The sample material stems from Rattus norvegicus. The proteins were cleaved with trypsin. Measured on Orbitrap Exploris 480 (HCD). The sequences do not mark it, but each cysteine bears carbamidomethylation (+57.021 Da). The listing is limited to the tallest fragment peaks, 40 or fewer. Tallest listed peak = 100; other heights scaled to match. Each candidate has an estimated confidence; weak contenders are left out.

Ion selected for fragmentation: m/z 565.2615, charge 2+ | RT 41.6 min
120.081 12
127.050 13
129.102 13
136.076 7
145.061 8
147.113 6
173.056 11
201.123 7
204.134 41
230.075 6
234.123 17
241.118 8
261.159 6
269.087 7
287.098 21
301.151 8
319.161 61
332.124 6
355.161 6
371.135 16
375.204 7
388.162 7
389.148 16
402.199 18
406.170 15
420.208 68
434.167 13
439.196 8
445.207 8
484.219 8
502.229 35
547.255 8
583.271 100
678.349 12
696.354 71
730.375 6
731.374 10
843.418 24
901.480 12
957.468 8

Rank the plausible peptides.
GDNFLYTN(+0.98)GK
Posterior probability: 99%

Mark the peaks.
147.113 y1+ | 204.134 y2+ | 319.161 y3+ | 420.208 y4+ | 583.271 y5+ | 696.354 y6+ | 843.418 y7+ | 957.468 y8+ | 173.056 b2+ | 287.098 b3+ | 434.167 b4+ | 547.255 b5+ | 129.102 y1-H2O+ | 301.151 y3-H2O+ | 402.199 y4-H2O+ | 678.349 y6-H2O+ | 269.087 b3-H2O+ | 145.061 a2+ | 406.170 a4+ | 230.075 internal DN | 261.159 internal FL | 375.204 internal NFL | 120.081 imm(F) | 136.076 imm(Y)

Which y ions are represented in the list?
y1, y2, y3, y4, y5, y6, y7 and y8.

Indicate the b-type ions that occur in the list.
b2, b3, b4 and b5.

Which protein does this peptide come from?
WD repeat-containing protein 1 (Wdr1, Q5RKI0), residues 29 to 38.